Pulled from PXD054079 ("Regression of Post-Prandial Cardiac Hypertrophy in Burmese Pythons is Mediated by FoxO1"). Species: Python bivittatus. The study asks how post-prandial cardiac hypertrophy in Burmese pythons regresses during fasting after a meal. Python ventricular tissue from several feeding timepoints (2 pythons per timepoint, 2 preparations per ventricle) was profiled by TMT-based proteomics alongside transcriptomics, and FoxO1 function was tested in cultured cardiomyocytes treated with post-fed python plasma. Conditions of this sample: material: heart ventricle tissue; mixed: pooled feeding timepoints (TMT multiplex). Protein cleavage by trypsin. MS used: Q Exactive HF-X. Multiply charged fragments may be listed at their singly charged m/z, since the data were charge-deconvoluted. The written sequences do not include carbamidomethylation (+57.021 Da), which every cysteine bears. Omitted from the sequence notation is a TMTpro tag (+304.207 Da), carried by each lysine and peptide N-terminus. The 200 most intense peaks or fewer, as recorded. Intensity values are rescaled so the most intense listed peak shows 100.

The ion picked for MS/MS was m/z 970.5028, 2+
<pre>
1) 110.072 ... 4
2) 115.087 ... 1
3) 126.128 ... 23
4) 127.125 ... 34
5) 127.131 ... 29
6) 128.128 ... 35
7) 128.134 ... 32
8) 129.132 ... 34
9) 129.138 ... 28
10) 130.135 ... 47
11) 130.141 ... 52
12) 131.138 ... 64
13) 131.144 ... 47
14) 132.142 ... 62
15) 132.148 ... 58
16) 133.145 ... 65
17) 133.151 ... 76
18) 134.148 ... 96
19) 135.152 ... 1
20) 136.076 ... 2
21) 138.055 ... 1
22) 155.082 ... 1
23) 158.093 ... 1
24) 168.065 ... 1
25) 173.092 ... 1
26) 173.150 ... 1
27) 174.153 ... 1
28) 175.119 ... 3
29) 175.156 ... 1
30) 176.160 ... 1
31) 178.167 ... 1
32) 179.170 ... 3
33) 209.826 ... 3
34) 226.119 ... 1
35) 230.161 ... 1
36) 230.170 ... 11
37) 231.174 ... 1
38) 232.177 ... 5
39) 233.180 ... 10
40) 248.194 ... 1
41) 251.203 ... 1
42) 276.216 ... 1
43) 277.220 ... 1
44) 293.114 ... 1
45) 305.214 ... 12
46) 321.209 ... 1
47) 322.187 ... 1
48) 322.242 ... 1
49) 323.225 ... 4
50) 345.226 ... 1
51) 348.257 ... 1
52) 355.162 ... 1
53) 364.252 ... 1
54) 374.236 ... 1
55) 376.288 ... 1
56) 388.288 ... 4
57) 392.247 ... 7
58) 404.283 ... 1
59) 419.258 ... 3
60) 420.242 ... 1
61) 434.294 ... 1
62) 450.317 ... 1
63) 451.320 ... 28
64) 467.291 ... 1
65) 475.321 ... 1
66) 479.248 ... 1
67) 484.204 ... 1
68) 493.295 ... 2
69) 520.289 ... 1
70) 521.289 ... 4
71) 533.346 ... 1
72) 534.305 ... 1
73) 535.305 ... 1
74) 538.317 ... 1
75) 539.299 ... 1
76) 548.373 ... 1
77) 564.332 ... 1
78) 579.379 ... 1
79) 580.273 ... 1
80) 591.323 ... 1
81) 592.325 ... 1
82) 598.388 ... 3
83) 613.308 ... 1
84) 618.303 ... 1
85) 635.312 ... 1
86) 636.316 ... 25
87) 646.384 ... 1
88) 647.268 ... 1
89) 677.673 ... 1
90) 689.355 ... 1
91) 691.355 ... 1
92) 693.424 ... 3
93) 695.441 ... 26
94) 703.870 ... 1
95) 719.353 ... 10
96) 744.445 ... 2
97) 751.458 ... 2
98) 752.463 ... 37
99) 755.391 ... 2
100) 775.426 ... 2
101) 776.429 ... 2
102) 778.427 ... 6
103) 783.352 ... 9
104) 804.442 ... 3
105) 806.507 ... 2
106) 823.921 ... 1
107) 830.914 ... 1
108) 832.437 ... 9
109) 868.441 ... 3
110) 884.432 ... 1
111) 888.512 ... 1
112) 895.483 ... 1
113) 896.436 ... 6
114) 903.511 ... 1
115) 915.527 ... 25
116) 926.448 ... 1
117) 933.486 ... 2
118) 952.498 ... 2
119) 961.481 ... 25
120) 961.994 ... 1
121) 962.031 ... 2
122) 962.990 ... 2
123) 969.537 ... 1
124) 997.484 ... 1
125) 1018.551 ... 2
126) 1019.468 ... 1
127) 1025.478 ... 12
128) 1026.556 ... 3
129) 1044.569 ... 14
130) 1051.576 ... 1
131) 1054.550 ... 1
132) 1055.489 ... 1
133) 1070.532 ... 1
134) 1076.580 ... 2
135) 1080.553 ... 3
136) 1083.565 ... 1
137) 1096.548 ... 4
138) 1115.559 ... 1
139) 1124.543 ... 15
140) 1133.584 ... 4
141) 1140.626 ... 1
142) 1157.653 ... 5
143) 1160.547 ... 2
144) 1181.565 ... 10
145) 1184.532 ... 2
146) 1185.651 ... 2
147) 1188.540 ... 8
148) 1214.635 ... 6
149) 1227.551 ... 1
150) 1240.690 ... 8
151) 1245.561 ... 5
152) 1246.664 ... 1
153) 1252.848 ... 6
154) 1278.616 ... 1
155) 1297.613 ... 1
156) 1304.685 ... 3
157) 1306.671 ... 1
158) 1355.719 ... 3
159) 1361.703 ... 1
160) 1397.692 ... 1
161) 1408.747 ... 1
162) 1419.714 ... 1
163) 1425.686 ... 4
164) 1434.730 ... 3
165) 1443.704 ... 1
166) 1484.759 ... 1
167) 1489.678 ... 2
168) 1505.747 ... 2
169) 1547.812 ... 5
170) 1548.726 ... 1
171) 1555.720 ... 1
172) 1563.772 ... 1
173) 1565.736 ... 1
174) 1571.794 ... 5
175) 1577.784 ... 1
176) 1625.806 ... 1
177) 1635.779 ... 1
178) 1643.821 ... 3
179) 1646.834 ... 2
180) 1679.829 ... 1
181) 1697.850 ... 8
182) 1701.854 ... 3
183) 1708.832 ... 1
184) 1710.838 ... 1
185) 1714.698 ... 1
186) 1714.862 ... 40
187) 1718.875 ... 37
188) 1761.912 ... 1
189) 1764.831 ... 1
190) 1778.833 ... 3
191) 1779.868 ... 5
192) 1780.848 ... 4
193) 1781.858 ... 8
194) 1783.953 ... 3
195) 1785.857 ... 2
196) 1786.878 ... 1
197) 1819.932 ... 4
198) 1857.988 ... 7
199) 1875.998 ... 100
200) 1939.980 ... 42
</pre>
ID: SEDM(ox)IEYGPFK
Est. probability: 99%
PTMs: oxidation on M4 | Calculated monoisotopic mass: 1938.9894 Da | Precursor mass error: +0.8 ppm | Cleavages seen: 10 of 10 | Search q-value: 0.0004 | Observed mass: 1938.991 Da
Labelled peaks: 126.128: tag reporter | 127.125: tag reporter | 127.131: tag reporter | 128.128: tag reporter | 128.134: tag reporter | 129.132: tag reporter | 129.138: tag reporter | 130.135: tag reporter | 130.141: tag reporter | 131.138: tag reporter | 131.144: tag reporter | 132.142: tag reporter | 132.148: tag reporter | 133.145: tag reporter | 133.151: tag reporter | 134.148: tag reporter | 135.152: tag reporter | 136.076: imm Y | 305.214: whole tag | 364.252: a1 | 392.247: b1 | 434.294: y1-NH3 | 451.320: y1 | 493.295: a2 | 521.289: b2 | 598.388: y2 | 618.303: b3-H2O | 636.316: b3 | 695.441: y3 | 719.353: b4-CH4SO | 752.463: y4 | 783.352: b4 | 832.437: b5-CH4SO | 868.441: a5 | 896.436: b5 | 915.527: y5 | 961.481: b6-CH4SO | 997.484: a6 | 1025.478: b6 | 1026.556: y6-H2O | 1044.569: y6 | 1124.543: b7-CH4SO | 1140.626: y7-NH3 | 1157.653: y7 | 1160.547: a7 | 1181.565: b8-CH4SO | 1188.540: b7 | 1227.551: b8-H2O | 1240.690: y8-CH4SO | 1245.561: b8 | 1278.616: b9-CH4SO | 1304.685: y8 | 1355.719: y9-CH4SO | 1419.714: y9 | 1425.686: b10-CH4SO | 1484.759: y10-CH4SO | 1489.678: b10